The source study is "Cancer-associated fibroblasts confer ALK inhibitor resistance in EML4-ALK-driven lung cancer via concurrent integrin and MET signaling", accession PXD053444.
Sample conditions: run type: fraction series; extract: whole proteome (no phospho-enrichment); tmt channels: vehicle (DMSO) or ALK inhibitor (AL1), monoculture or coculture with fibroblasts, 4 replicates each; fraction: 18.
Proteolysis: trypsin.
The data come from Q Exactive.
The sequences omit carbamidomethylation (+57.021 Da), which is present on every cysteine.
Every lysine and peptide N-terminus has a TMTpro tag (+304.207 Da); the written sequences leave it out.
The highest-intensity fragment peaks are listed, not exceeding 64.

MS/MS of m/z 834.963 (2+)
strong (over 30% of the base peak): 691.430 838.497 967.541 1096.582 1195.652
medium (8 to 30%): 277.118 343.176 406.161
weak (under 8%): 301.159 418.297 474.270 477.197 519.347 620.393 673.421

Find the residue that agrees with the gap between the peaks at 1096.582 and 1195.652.
The observed gap, 99.070, agrees with the residue mass of valine (V), 99.068.

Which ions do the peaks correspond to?
474.270 y4, 418.297 b1 +L, 519.347 b2 +T, 620.393 b3 +T, 691.430 b4 +A, 838.497 b5 +F, 967.541 b6 +E, 1096.582 b7 +E, 1195.652 b8 +V, 673.421 b4-H2O, 277.118 int. FE, 343.176 int. VWG, 406.161 int. FEE, 477.197 int. AFEE

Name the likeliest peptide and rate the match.
LTTAFEEVWGVI (prob. 99%)

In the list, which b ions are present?
b1, b2, b3, b4, b5, b6, b7 and b8.

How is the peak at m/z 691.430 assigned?
m/z 691.430 is due to b4, that is, the first 4 residues (LTTA), charge 1+.